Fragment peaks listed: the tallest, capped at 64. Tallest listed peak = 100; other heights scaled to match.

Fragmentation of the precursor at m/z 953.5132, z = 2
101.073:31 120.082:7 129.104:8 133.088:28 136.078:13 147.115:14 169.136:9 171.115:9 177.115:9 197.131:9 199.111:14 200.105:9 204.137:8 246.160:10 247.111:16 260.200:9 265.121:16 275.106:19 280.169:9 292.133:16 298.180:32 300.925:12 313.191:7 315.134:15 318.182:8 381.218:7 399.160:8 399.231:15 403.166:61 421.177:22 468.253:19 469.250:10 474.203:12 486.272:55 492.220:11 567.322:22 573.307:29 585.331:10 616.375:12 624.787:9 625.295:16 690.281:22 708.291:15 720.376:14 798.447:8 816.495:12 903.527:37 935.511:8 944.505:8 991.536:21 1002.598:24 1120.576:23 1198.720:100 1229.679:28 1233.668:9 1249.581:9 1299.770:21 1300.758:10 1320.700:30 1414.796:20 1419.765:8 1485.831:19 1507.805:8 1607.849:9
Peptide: EYQADTPVVSSLNLEIK
Confidence in the match: highly likely
Alternative assignments: none
Formula: C84H136N20O30 | Monoisotopic mass: 1904.9731 Da | Explained intensity: 51% | Backbone bonds with an ion: 10 of 16 | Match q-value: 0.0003 | Protein: ABC-type quaternary amine transporter (RAK27_00115, A0AAW9JN92) | Location: 10-26 | Measured neutral mass: 1905.012 Da | Order not fixed by the main ion series: E1-Q3, P7-V8, S11-L12, N13-E15
Ion assignments:
101.073 31 Imm-Q
120.082 7 ?
129.104 8 y1-H2O
133.088 28 ?
136.078 13 Imm-Y
147.115 14 y1
169.136 9 PV-CO internal
171.115 9 ?
177.115 9 ?
197.131 9 PV internal
199.111 14 ?
200.105 9 QA internal
204.137 8 ?
246.160 10 ?
247.111 16 ?
260.200 9 y2
265.121 16 a2
275.106 19 b2-H2O
280.169 9 ?
292.133 16 YQ internal
298.180 32 ?
300.925 12 ?
313.191 7 ?
315.134 15 QAD internal
318.182 8 ?
381.218 7 ?
399.160 8 ?
399.231 15 ?
403.166 61 b3-H2O
421.177 22 b3
468.253 19 ?
469.250 10 ?
474.203 12 b4-H2O
486.272 55 ?
492.220 11 b4
567.322 22 ?
573.307 29 ?
585.331 10 ?
616.375 12 y5
624.787 9 ?
625.295 16 ?
690.281 22 b6-H2O
708.291 15 b6
720.376 14 ?
798.447 8 y15-H2O 2+
816.495 12 y7
903.527 37 y8
935.511 8 ?
944.505 8 p-H2O 2+
991.536 21 ?
1002.598 24 y9
1120.576 23 ?
1198.720 100 y11
1229.679 28 ?
1233.668 9 ?
1249.581 9 ?
1299.770 21 y12
1300.758 10 ?
1320.700 30 ?
1414.796 20 y13
1419.765 8 ?
1485.831 19 y14
1507.805 8 ?
1607.849 9 ?
Apparently also in the isolation window: TPVTSVSIEGTLFSPANGK (2+), giving b2 at 199.111; y2 at 204.137; b3 at 298.180; y3 at 318.182; b4 at 399.231; y5 at 486.272; y6 at 573.307; b6 at 585.331; y7 at 720.376; y10 at 991.536; y11 at 1120.576; y12 at 1233.668; y13 at 1320.700; b14 at 1419.765; y16 at 1607.849

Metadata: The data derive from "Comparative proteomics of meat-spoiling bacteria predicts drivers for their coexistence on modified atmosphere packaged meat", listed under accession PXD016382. Experimental condition: material: bacterial cells; medium: meat simulation medium; time: exponential growth phase. Proteolytic enzyme: trypsin. Instrument and fragmentation method: Q Exactive HF-X, HCD.